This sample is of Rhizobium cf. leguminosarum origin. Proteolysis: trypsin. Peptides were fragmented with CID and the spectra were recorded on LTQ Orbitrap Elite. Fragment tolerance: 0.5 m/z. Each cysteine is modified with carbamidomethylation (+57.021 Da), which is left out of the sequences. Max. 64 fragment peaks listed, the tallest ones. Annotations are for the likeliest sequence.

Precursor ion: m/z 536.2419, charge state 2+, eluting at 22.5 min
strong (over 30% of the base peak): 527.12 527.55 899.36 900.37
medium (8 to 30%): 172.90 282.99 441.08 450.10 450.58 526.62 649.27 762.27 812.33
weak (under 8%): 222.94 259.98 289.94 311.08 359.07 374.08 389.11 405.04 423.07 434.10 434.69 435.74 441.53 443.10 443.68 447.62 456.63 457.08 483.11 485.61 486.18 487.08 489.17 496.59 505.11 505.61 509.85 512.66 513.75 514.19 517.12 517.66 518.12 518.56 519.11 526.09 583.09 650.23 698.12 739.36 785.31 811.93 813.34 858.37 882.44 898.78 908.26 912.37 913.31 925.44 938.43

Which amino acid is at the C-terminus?
Lysine, K.

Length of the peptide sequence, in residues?
It has 9 residues.

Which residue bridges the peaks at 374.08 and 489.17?
Observed difference: 115.09. Matching residue: aspartate (D). Residue mass: 115.03.

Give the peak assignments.
374.08 = y3, 489.17 = y4, 649.27 = y5, 812.33 = y6, 899.36 = y7, 450.10 = y7 2+, 172.90 = b2, 423.07 = b4, 925.44 = b8, 441.08 = y7-H2O 2+, 527.12 = precursor-H2O 2+, 650.23 = y5 M+1, 813.34 = y6 M+1, 900.37 = y7 M+1

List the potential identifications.
TASYCDNLK
How sure: firm

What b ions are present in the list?
b2, b4 and b8.